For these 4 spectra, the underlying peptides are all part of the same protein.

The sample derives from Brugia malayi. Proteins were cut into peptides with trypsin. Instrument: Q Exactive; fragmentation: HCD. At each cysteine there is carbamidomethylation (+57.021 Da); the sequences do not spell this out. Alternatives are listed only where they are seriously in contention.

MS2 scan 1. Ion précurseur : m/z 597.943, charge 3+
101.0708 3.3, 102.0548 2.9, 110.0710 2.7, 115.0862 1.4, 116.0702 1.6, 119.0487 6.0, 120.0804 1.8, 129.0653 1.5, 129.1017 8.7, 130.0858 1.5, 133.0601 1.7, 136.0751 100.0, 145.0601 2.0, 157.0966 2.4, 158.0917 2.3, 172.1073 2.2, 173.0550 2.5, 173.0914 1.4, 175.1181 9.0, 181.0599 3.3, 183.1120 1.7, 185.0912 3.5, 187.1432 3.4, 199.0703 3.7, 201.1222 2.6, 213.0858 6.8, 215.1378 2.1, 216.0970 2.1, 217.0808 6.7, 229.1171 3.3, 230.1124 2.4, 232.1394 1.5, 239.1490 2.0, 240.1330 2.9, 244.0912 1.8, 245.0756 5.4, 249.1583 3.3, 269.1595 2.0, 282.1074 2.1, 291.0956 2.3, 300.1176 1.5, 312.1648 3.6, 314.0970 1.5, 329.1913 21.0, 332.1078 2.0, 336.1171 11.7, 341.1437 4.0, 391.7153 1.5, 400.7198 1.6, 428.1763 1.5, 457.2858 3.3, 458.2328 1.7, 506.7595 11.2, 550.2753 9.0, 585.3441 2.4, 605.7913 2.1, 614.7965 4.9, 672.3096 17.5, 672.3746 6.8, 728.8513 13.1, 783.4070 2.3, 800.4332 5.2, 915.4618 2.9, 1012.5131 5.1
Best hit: DGYIDESPDQSQKPGR
Estimated confidence: very high, 99%
Also possible: none close
Fragment annotation:
101.0708,Q immonium
102.0548,E immonium
136.0751,Y immonium
145.0601,a2
157.0966,SP-28 internal
158.0917,y1-17
173.0550,b2
175.1181,y1
185.0912,SP internal
199.0703,ES-18 internal
201.1222,ID-28 internal
213.0858,PD internal
216.0970,QS internal
217.0808,ES internal
229.1171,ID internal
232.1394,y2
244.0912,DQ internal
245.0756,DE internal
282.1074,SPD-18 internal
300.1176,SPD internal
312.1648,y3-17
314.0970,DES-18 internal
329.1913,y3
332.1078,DES internal
336.1171,b3
341.1437,PDQ internal
391.7153,y7-18(2+)
400.7198,y7(2+)
428.1763,SPDQ internal
457.2858,y4
458.2328,y8(2+)
506.7595,y9(2+)
550.2753,y10(2+)
585.3441,y5
605.7913,y11-18(2+)
614.7965,y11(2+)
672.3096,y12(2+)
672.3746,y6
728.8513,y13(2+)
783.4070,y7-17
800.4332,y7
915.4618,y8
1012.5131,y9

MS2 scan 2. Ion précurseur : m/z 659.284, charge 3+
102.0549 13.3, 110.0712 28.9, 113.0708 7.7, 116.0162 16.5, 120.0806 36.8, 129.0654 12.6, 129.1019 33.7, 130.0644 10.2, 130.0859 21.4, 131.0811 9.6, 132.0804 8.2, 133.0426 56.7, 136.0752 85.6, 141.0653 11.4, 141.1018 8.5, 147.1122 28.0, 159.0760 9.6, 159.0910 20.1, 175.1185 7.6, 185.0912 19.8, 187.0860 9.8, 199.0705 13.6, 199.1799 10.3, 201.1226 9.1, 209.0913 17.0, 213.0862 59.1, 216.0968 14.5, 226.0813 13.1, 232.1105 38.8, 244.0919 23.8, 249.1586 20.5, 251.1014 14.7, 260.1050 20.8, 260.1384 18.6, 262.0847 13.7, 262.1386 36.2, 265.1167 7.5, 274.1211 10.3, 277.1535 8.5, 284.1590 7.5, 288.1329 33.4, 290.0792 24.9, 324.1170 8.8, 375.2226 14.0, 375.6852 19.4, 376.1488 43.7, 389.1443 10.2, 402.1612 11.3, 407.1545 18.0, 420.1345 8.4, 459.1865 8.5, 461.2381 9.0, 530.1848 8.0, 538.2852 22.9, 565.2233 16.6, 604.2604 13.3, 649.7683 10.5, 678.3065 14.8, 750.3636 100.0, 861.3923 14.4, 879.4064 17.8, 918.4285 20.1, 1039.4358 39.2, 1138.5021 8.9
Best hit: GTNEYICVCEPDYIDK
Estimated confidence: very high, 99%
Also possible: none close
Fragment annotation:
102.0549,E immonium
129.1019,y1-18
130.0859,y1-17
131.0811,a2
133.0426,C(cam) immonium
136.0752,Y immonium
141.0653,b2-18
147.1122,y1
159.0760,b2
262.1386,y2
375.2226,y3
375.6852,y6(2+)
376.1488,PDY internal
389.1443,VCE internal
402.1612,b4
407.1545,NEY internal
420.1345,CVC internal
538.2852,y4
565.2233,b5
604.2604,PDYID internal
649.7683,y10(2+)
678.3065,b6
750.3636,y6
861.3923,y7-18
879.4064,y7
1039.4358,y8
1138.5021,y9

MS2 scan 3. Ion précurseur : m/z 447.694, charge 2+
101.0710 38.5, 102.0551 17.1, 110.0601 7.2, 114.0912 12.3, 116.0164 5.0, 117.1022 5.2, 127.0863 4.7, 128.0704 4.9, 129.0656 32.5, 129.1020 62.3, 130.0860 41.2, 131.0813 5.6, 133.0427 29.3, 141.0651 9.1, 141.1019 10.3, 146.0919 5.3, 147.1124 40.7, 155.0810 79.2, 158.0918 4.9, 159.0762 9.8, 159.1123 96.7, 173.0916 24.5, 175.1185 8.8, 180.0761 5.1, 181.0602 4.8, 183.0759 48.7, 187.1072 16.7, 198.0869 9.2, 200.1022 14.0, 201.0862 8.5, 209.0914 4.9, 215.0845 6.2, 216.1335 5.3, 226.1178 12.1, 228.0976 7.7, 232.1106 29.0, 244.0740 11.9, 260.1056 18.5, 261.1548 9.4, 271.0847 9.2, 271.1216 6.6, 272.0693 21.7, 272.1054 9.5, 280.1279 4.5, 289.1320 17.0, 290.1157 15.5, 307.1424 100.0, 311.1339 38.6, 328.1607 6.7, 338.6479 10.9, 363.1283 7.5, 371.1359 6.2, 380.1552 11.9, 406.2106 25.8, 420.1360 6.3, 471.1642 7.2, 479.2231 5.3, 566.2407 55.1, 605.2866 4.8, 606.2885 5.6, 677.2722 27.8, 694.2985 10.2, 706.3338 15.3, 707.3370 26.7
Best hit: EAQCVCK
Estimated confidence: very high, 99%
Also possible: none close
Fragment annotation:
101.0710,Q immonium
102.0551,a1
129.1020,y1-18
130.0860,y1-17
133.0427,C(cam) immonium
147.1124,y1
173.0916,a2
183.0759,b2-18
201.0862,b2
289.1320,y2-18
290.1157,y2-17
307.1424,y2
311.1339,b3-18
406.2106,y3
420.1360,CVC internal
471.1642,b4-18
566.2407,y4
677.2722,y5-17
694.2985,y5

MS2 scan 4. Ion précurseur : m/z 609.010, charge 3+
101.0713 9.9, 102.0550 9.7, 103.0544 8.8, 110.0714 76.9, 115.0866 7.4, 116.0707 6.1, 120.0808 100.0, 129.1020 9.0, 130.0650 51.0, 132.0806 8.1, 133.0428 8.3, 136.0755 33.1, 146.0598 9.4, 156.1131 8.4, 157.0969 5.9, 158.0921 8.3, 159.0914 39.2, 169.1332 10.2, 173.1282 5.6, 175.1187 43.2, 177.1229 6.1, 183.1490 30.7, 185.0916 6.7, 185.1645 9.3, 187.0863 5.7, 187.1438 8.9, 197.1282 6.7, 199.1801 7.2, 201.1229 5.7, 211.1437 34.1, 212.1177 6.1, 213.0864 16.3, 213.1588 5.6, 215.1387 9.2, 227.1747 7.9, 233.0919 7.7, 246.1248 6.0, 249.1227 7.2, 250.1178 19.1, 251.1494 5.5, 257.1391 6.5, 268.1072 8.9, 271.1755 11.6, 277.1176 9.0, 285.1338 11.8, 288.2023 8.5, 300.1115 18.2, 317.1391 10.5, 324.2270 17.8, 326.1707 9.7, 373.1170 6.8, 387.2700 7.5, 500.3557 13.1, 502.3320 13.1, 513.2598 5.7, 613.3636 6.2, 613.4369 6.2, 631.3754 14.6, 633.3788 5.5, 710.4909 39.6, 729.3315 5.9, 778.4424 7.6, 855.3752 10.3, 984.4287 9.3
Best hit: CRPVESWSLPLLVIR
Estimated confidence: very high, 99%
Also possible: none close
Fragment annotation:
102.0550,E immonium
133.0428,a1
158.0921,y1-17
159.0914,W immonium
175.1187,y1
271.1755,y2-17
288.2023,y2
300.1115,b2-17
317.1391,b2
324.2270,LPL internal
326.1707,PVE internal
387.2700,y3
500.3557,y4
513.2598,b4
613.4369,y5
710.4909,y6
729.3315,b6
984.4287,b8-18

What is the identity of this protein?
EGF-like domain containing protein (Bma-mup-4, A0A4E9F8X6).